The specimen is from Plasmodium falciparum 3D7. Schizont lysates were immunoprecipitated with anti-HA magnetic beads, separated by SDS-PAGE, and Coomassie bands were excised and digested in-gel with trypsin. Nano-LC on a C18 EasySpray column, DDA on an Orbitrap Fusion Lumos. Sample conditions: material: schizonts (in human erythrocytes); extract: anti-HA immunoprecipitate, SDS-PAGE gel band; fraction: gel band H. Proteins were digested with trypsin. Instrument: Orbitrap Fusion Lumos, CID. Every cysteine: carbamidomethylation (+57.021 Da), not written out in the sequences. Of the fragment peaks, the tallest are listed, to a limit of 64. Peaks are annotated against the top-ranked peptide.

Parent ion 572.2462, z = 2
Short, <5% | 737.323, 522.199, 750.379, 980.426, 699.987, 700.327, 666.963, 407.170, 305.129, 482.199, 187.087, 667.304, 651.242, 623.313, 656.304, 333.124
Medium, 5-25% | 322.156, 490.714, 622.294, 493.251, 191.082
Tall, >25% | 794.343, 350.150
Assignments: y_4 493.251, y_5 622.294, y_6 737.323, y_7 794.343, y_8 980.426, y_8^2 490.714, b_2 350.150, b_3 407.170, b_4 522.199, b_5 651.242, y_8-NH3^2 482.199, a_2 322.156
Top hit: YWGDEGNFR
Match probability: 0.99
PTMs: none | Mass error: -0.2 ppm | Share of listed intensity explained: 89% | Backbone bonds with an ion: 5 of 8 | Measured neutral mass: 1142.478 Da | Order not fixed by the main ion series: G6-R9